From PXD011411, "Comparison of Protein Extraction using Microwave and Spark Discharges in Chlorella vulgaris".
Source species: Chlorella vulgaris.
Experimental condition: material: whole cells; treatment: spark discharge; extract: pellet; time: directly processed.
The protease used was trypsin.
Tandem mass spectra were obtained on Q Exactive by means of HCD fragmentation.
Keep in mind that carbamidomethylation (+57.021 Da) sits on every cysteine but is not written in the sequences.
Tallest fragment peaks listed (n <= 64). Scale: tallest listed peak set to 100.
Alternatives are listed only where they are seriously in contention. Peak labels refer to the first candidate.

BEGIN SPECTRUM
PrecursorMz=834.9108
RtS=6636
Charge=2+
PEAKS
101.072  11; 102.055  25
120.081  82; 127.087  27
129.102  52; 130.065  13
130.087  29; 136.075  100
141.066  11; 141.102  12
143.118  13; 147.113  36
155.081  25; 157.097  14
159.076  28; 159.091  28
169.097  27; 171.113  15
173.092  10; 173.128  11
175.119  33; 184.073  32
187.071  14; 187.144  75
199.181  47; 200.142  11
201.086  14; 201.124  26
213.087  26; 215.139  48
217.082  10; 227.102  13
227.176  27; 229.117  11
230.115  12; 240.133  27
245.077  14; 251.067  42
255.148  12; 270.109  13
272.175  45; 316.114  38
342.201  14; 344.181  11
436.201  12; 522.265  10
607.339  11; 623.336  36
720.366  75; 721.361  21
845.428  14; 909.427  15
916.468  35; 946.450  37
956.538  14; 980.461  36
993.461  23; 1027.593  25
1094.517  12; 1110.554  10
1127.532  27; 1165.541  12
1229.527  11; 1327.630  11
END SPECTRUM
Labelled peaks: y1 (147.113) | y4 (436.201) | y9 (909.427) | y10 (980.461) | y11 (1127.532) | y13 (1327.630) | b2 (227.176) | b3 (342.201) | y1-H2O (129.102) | y1-NH3 (130.087) | y9-CH4SO (845.428) | y10-CH4SO (916.468) | a2 (199.181) | int. DEA (316.114) | immonium E (102.055) | immonium F (120.081)
Proposed sequence: LLDEAFAAM(+15.99)AALSSDK (very likely)
Elemental formula: C72H117N17O26S
Theoretical neutral mass: 1667.8076 Da
Error: -0.4 ppm
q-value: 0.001
Protein: Vacuolar ATP synthase subunit E (D9Q98_009088, A0A9D4TH52)
Order not shown by the fragments: E4-A5, A8-L12, S13-D15